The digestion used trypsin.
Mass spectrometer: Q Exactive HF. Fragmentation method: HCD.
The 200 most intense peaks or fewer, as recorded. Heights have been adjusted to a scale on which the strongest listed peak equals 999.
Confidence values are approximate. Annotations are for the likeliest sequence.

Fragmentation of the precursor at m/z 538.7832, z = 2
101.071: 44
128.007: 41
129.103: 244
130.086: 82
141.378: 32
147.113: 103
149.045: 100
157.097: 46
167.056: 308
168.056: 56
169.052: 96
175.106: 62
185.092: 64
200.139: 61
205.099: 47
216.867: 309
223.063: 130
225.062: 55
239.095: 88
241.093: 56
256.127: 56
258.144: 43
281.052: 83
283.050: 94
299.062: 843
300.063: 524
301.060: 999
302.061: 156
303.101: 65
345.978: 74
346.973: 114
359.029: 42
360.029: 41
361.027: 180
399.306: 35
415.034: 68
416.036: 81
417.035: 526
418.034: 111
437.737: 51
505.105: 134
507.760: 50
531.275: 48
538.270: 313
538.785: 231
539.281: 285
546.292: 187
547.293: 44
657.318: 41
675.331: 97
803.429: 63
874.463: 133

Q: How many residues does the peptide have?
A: Peptide length = 11 residues.

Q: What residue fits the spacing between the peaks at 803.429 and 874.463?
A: The match is alanine (A): gap 71.034, residue mass 71.037.

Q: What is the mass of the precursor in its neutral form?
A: From (m/z − 1.00728) × 2 we get 1075.552 Da.

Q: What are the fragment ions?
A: 147.113 y1, 546.292 y6, 675.331 y7, 803.429 y8, 874.463 y9, 437.737 y9++, 531.275 b5, 129.103 y1-H2O, 130.086 y1-NH3, 657.318 y7-H2O, 185.092 b2-H2O, 256.127 b3-H2O, 175.106 a2, 538.785 precursor++, 547.293 y6 isotope

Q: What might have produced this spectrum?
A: TTAKEPSASGK (prob. 0.99)

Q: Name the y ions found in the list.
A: y1, y6, y7, y8 and y9.

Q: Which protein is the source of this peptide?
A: Isoform DPPX-S of A-type potassium channel modulatory protein DPP6 (DPP6, P42658-2), residues 2 to 12.

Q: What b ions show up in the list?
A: b5.